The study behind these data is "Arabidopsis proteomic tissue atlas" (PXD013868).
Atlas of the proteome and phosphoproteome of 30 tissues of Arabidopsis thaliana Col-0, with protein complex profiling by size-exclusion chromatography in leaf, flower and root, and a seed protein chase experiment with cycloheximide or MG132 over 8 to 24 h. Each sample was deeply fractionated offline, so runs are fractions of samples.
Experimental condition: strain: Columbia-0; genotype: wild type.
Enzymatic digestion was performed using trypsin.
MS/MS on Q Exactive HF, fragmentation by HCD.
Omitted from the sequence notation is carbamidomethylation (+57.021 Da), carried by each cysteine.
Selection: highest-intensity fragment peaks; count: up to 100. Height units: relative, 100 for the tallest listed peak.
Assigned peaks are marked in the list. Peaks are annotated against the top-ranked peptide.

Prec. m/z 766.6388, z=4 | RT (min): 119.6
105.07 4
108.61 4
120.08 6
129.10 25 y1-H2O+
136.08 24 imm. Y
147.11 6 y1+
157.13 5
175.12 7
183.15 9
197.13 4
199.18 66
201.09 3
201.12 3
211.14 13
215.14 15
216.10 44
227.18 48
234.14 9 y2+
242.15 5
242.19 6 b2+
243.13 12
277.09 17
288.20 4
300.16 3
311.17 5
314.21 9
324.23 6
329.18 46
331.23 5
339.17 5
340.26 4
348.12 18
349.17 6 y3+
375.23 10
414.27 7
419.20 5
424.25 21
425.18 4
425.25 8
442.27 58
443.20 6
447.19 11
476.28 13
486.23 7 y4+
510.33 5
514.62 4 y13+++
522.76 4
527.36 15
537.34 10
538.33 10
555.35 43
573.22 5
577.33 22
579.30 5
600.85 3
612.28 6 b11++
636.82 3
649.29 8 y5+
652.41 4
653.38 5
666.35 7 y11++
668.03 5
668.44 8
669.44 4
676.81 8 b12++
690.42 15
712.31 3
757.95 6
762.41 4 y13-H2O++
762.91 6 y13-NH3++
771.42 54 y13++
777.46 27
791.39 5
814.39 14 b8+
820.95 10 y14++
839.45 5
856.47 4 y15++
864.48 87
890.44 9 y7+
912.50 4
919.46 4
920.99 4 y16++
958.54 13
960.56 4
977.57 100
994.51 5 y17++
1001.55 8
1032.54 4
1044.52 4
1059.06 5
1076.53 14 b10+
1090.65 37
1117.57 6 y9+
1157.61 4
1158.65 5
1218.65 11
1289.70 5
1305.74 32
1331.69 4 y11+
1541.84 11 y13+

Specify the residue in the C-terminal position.
Lysine [K].

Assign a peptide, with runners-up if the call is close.
KLPSDASDYVM[Oxidation]EAVPLLTNLLQYHDSK 99%
Likely also present: LISQIISSLTTSLR (2+, m/z 766.46): y1+ = 175.12, b2+ = 227.18, y2+ = 288.20, b3+ = 314.21, y3+ = 375.23, b4+ = 442.27, y4+ = 476.28, b5+ = 555.35, y5+ = 577.33, y6+ = 690.42, y8+ = 864.48, y10+ = 1090.65, y12+ = 1305.74